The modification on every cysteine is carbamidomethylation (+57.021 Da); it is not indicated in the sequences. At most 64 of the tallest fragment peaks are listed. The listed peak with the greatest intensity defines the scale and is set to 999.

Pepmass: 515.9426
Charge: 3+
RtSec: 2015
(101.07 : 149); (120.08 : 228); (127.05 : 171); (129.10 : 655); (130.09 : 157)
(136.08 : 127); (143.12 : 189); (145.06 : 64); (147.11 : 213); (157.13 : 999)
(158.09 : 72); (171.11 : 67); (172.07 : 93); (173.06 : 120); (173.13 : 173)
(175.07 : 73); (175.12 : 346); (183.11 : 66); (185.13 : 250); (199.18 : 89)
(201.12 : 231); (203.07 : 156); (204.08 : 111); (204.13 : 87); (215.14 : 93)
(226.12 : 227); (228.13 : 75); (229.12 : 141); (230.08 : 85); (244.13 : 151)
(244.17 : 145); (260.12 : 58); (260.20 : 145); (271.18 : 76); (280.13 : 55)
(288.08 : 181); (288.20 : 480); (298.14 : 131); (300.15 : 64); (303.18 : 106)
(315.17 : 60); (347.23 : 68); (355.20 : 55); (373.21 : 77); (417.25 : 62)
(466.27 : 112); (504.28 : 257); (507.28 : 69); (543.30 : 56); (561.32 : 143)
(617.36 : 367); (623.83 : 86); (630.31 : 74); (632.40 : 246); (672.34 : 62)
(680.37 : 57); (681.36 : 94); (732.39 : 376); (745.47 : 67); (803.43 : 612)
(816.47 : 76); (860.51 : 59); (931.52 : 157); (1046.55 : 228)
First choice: ALDSLDKADISEIR [confident]
Formula: C65H112N18O25
Share of listed intensity explained: 54%
Bonds covered: 11 of 13
Protein: Dynein axonemal heavy chain 6 (DNAH6, Q9C0G6)
Protein positions: 2786-2799
Stretches of unproven order: A1-L2, S4-L5
Annotated peaks: {"157.13": "a2", "803.43": "y7", "288.20": "y2", "732.39": "y6", "617.36": "y5", "175.12": "y1", "504.28": "y4", "185.13": "b2", "201.12": "SL internal", "1046.55": "y9", "173.13": "SL-CO internal", "931.52": "y8", "203.07": "DS internal", "244.13": "y4-NH3++", "229.12": "LD internal", "466.27": "y8++", "681.36": "y12++", "623.83": "y11++", "271.18": "y2-NH3", "175.07": "DS-CO internal", "158.09": "y1-NH3", "183.11": "SL-H2O internal", "300.15": "b3", "417.25": "y3", "672.34": "y12-H2O++", "315.17": "DKA internal"}

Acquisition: The origin of the sample is Homo sapiens. Sample conditions: material: ejaculated spermatozoa. Proteolysis was carried out with trypsin. The fragments were produced by HCD.